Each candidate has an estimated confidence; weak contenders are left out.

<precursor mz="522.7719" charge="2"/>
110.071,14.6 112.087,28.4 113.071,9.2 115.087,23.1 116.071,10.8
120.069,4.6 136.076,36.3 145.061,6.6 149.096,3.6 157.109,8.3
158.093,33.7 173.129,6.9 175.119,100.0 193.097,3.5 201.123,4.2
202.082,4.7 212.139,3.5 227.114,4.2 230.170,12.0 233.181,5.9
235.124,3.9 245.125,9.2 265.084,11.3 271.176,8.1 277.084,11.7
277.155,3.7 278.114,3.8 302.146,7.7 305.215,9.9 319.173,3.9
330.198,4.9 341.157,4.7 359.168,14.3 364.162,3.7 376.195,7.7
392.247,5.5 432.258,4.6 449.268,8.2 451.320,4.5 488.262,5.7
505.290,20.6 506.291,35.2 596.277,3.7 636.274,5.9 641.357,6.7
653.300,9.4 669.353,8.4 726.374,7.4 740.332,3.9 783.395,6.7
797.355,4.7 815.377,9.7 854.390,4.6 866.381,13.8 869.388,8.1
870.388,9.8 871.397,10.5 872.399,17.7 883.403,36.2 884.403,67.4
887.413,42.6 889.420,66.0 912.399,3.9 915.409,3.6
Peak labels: 175.12 = y1, 319.17 = y3, 376.20 = y4, 596.28 = y6, 653.30 = y7, 392.25 = b1, 449.27 = b2, 506.29 = b3, 669.35 = b4, 726.37 = b5, 783.40 = b6, 157.11 = y1-H2O, 158.09 = y1-NH3, 245.13 = y2-NH3, 302.15 = y3-NH3, 359.17 = y4-NH3, 636.27 = y7-NH3, 641.36 = a4, 202.08 = internal GGS, 278.11 = internal GGY, 112.09 = R-NH3 immonium, 136.08 = Y immonium, 305.22 = tag ion
Proposed sequence: (+304.21)-SGGYGGSR (very high)
PTMs: a TMTpro tag on the N-terminus
Formula: C37[13C]7H70N12[15N]2O15
Precursor mass error: -2.7 ppm
Share of listed intensity explained: 42%
Order not fixed by the main ion series: none

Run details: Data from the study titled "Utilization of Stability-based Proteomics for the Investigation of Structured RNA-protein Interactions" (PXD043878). Sample from Homo sapiens. Sample details: strain: LNCaP; material: nuclear lysate. The digesting enzyme was trypsin. MS/MS on Orbitrap Exploris 480, fragmentation by HCD.